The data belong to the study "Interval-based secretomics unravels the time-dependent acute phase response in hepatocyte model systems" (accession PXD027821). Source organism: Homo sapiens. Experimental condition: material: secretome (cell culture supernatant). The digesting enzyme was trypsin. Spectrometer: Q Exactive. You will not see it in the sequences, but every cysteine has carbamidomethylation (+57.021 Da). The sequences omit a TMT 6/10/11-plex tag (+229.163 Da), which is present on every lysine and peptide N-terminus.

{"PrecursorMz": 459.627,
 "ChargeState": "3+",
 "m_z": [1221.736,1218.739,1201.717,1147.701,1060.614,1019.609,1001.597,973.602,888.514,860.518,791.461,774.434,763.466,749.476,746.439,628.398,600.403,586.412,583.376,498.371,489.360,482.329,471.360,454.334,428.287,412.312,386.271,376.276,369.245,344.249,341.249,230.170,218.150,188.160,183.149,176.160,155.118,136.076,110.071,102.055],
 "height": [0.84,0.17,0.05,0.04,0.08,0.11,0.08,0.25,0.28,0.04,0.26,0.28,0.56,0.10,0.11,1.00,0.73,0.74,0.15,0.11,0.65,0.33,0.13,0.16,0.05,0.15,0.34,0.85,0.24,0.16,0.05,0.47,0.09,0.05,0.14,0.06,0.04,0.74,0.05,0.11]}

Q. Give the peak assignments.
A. 628.398 b3 | 376.276 y1 | 586.412 y3 | 136.076 Imm-Y | 600.403 a3 | 489.360 y2 | 763.466 a4 | 230.170 cleaved tag | 386.271 b1 | 482.329 b2-NH3 | 774.434 b4-NH3 | 888.514 b5 | 791.461 b4 | 973.602 a6 | 471.360 a2 | 102.055 Imm-E | 749.476 y4 | 1001.597 b6 | 860.518 a5

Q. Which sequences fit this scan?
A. RIEYPLK 0.99